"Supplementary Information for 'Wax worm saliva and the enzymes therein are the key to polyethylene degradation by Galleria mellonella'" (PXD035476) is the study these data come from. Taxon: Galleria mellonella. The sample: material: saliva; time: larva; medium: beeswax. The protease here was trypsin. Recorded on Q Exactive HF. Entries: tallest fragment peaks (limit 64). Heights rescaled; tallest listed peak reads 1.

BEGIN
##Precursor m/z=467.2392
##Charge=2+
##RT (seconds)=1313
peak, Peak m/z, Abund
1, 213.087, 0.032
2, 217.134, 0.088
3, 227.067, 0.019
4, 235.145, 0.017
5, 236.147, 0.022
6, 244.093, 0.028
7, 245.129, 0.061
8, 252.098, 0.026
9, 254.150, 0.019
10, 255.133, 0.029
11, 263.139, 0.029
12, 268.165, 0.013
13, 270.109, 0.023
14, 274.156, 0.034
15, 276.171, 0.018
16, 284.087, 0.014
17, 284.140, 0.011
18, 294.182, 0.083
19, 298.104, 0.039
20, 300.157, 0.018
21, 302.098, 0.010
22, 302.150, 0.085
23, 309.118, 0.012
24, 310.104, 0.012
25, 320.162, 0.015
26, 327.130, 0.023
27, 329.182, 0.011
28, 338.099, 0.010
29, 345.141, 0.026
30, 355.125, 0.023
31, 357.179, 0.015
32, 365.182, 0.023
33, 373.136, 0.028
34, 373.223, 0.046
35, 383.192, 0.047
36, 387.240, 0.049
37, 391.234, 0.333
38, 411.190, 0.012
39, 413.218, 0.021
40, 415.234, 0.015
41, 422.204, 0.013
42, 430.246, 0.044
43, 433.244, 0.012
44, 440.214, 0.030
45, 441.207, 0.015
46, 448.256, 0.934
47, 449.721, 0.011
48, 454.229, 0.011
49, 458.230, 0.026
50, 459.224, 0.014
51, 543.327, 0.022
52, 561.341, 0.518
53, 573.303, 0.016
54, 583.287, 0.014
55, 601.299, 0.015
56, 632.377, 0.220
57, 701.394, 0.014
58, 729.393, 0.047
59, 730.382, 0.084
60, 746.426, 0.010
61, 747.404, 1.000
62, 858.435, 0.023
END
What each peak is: 294.182: y2, 391.234: y3, 448.256: y4, 561.341: y5, 632.377: y6, 747.404: y7, 302.098: b3, 373.136: b4, 276.171: y2-H2O, 373.223: y3-H2O, 430.246: y4-H2O, 730.382: y7-NH3, 858.435: y8-H2O, 284.087: b3-H2O, 355.125: b4-H2O, 345.141: a4, 458.230: precursor-H2O++, 217.134: internal PF-CO, 245.129: internal PF, 268.165: internal IGP, 300.157: internal N[Deamidated]AI, 302.150: internal GPF, 357.179: internal N[Deamidated]AIG, 415.234: internal IGPF
Assignment: GEN[Deamidated]AIGPFK
Reliability: high, 99%
PTMs: deamidation on N3 | Elemental formula: C42H64N10O14 | Theoretical neutral mass: 932.4603 Da | Explained intensity: 82% | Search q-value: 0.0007 | Taxon: Galleria mellonella